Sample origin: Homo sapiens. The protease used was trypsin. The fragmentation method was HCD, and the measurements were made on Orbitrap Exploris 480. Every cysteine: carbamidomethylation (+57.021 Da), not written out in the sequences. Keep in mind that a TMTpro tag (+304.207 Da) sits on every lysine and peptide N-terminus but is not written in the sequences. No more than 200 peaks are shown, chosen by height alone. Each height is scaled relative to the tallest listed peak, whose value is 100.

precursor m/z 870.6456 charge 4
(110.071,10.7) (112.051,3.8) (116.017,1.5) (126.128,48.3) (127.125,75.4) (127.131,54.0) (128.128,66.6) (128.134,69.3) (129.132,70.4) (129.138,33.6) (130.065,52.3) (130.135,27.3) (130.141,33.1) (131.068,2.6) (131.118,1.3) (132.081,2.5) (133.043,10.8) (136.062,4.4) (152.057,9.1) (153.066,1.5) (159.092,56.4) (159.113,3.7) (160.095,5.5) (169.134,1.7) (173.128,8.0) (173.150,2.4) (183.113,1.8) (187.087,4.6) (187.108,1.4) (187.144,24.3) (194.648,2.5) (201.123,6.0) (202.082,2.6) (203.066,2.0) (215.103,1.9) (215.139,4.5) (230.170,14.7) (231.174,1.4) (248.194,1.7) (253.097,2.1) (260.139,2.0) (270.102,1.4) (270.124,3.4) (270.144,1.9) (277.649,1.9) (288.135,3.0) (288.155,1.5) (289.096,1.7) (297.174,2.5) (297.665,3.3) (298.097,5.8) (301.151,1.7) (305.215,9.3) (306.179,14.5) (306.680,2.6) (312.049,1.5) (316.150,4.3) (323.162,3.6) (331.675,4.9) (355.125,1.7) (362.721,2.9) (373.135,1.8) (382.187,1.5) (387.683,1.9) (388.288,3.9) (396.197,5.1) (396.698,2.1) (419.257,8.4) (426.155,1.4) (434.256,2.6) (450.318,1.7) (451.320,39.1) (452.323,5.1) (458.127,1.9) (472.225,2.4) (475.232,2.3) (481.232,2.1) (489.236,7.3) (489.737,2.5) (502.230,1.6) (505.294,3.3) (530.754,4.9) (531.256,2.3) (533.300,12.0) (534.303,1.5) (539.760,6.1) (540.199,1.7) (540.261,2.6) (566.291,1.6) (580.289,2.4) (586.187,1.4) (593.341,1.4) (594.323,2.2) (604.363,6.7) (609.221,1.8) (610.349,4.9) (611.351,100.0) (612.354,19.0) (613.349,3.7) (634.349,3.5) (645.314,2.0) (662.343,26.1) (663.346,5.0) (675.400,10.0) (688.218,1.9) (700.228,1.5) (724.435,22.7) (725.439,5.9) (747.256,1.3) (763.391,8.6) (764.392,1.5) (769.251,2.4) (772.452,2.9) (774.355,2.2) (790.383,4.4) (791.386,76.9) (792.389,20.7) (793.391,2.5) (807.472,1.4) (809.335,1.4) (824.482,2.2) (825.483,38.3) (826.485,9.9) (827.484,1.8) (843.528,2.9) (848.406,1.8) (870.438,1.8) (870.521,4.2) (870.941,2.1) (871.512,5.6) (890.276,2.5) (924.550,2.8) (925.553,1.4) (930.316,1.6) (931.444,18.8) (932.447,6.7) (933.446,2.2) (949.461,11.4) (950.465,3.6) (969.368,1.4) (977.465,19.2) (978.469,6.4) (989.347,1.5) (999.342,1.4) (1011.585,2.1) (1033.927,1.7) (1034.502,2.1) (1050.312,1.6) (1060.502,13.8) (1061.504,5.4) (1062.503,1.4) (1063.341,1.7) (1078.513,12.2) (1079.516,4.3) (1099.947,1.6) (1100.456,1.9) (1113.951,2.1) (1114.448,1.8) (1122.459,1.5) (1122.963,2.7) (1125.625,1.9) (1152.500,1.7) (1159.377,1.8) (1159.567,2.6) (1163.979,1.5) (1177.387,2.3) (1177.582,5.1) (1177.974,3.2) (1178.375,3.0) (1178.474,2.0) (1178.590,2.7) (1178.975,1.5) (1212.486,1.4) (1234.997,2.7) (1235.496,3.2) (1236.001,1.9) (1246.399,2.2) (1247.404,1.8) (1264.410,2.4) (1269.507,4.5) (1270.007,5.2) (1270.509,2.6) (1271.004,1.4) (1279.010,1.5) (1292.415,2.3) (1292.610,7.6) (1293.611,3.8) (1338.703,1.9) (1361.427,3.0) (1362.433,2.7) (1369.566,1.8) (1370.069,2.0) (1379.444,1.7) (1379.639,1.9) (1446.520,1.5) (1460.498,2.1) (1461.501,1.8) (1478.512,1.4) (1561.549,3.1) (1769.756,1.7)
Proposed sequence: NNEEWTVDSCTECHCQNSVTICK
How sure: 99%
Lower-ranked matches: nothing close
Modifications: only the fixed ones
Elemental formula: C129[13C]14H225N37[15N]4O51S4
Precursor error: +0.7 ppm
Protein match: Thrombospondin-1 (THBS1, P07996)
Protein positions: 327-349
Precursor neutral mass: 3478.553 Da
Order taken from the database: C10-E12, C13-H14
Explained peaks:
imm. H 110.071
tag reporter 126.128
tag reporter 127.125
tag reporter 127.131
tag reporter 128.128
tag reporter 128.134
tag reporter 129.132
tag reporter 129.138
tag reporter 130.135
tag reporter 130.141
imm. C(cam) 133.043
imm. W 159.092
int. SV-CO 159.113
imm. W M+1 160.095
int. TV-CO 173.128
int. TV-H2O 183.113
int. SV 187.108
int. TI-CO 187.144
int. TV 201.123
int. NS 202.082
int. DS 203.066
int. VD 215.103
int. TI 215.139
int. WT-CO 260.139
int. CH-CO 270.102
int. WT-H2O 270.124
int. SVT-H2O 270.144
int. WT 288.135
int. SVT 288.155
int. CQ 289.096
y2-NH3++ 297.665
int. CH 298.097
int. NSV 301.151
tag ion 305.215
y2++ 306.179
y2++ M+1 306.680
int. TVD 316.150
int. NEE-H2O 355.125
y3++ 362.721
int. NEE 373.135
b1+ 419.257
int. HCQ 426.155
y1+ 451.320
y1+ M+1 452.323
int. CHC 458.127
int. WTVD 502.230
b2+ 533.300
b2+ M+1 534.303
int. HCQN 540.199
int. CHCQ 586.187
y2-H2O+ 593.341
y2-NH3+ 594.323
y2+ 611.351
y2+ M+1 612.354
a3+ 634.349
b3-NH3+ 645.314
b3+ 662.343
b3+ M+1 663.346
y3+ 724.435
y3+ M+1 725.439
a4+ 763.391
a4+ M+1 764.392
b4-NH3+ 774.355
b4+ 791.386
b4+ M+1 792.389
b4+ M+2 793.391
y4-H2O+ 807.472
y4+ 825.483
y4+ M+1 826.485
y4+ M+2 827.484
y5+ 924.550
y5+ M+1 925.553
b5+ 977.465
b5+ M+1 978.469
y6+ 1011.585
b14++ 1033.927
b6-H2O+ 1060.502
b6-H2O+ M+1 1061.504
b6-H2O+ M+2 1062.503
b6+ 1078.513
b6+ M+1 1079.516
b15++ 1113.951
b15++ M+1 1114.448
y7+ 1125.625
b7-H2O+ 1159.567
b7+ 1177.582
b16++ 1177.974
b16++ M+1 1178.474
b16++ M+2 1178.975
b17++ 1234.997
b17++ M+1 1235.496
b17++ M+2 1236.001
b18-H2O++ 1269.507
b18-H2O++ M+1 1270.007
b18-H2O++ M+2 1270.509
b18-H2O++ M+3 1271.004
b8+ 1292.610
b8+ M+1 1293.611
b20-H2O++ 1369.566
b20-H2O++ M+1 1370.069
b9+ 1379.639
b12+ 1769.756